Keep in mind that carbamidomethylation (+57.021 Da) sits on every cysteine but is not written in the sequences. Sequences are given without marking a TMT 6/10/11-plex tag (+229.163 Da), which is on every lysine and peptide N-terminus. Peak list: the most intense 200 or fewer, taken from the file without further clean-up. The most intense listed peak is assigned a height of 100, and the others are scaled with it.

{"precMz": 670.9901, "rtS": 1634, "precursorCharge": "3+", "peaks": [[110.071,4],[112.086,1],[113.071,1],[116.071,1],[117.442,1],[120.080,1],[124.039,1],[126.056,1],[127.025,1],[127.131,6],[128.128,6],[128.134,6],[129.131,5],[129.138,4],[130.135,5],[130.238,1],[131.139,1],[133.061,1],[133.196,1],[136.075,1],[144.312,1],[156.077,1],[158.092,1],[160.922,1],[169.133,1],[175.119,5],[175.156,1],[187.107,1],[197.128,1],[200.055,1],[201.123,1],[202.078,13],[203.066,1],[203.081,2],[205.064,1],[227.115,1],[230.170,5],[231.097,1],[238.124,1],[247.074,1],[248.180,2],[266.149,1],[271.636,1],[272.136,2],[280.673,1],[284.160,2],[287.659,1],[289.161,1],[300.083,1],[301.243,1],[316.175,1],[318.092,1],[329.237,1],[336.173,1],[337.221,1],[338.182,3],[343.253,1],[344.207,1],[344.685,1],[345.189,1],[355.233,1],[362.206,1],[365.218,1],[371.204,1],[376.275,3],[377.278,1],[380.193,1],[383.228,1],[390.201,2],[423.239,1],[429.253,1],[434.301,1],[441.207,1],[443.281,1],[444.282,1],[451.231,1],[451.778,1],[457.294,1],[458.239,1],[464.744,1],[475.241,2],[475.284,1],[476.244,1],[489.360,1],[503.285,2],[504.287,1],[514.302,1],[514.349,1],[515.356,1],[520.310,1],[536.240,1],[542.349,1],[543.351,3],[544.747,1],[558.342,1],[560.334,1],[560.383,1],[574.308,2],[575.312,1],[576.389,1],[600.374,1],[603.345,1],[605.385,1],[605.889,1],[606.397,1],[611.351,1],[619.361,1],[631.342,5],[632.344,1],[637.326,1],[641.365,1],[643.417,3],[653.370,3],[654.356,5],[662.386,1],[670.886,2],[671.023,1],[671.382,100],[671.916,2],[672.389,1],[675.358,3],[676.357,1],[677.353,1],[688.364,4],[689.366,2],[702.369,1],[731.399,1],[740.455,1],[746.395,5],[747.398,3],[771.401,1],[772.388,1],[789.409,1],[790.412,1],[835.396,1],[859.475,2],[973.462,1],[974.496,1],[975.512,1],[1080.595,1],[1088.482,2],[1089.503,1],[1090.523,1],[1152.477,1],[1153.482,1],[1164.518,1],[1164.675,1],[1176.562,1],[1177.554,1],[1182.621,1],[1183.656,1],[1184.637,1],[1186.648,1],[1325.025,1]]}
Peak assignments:
| m/z | ion |
|---|---|
| 175.119 | y1 |
| 338.182 | y2 |
| 475.241 | y3 |
| 238.124 | y3(2+) |
| 574.308 | y4 |
| 287.659 | y4(2+) |
| 675.358 | y5 |
| 746.395 | y6 |
| 859.475 | y7 |
| 974.496 | y8 |
| 1176.562 | y10 |
| 390.201 | b1 |
| 503.285 | b2 |
| 631.342 | b3 |
| 688.364 | b4 |
| 835.396 | b5 |
| 1152.477 | b8 |
| 158.092 | y1-NH3 |
| 771.401 | b5-CH4SO |
| 973.462 | b7-CH4SO |
| 1088.482 | b8-CH4SO |
| 362.206 | a1 |
| 475.284 | a2 |
| 603.345 | a3 |
| 300.083 | int(SDD-H2O) |
| 318.092 | int(SDD) |
| 110.071 | imm(H) |
| 112.086 | imm(R-NH3) |
| 136.075 | imm(Y) |
| 230.170 | intact tag |
| 127.131 | tag reporter |
| 128.128 | tag reporter |
| 128.134 | tag reporter |
| 129.131 | tag reporter |
| 129.138 | tag reporter |
| 130.135 | tag reporter |
| 131.139 | tag reporter |
| 476.244 | y3 isotope |
| 504.287 | b2 isotope |
| 575.312 | y4 isotope |
| 632.344 | b3 isotope |
| 676.357 | y5 isotope |
| 689.366 | b4 isotope |
| 747.398 | y6 isotope |
| 1153.482 | b8 isotope |
Best hit: CLQGM(ox)SDDLATVHYR [confident]
Chemical formula: C81[13C]4H136N23[15N]O28S2 | Intensity explained: 34% | Backbone bonds with an ion: 13 of 14 | Protein: Transketolase (EU348_10100, A0A411DMD5) | Neutral mass: 2009.948 Da | Order not shown by the fragments: S6-D7

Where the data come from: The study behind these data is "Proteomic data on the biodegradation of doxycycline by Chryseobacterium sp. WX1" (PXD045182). The sample was sourced from Chryseobacterium sp. P567. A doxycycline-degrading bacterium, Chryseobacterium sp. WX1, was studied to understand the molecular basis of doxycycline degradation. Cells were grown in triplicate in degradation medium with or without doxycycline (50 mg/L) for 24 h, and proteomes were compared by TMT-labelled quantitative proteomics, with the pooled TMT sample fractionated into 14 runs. Experimental condition: strain: WX1; material: cells; time: 24 h; medium: doxycycline degradation medium. The proteins underwent trypsin digestion. Acquisition: HCD on Orbitrap Exploris 480.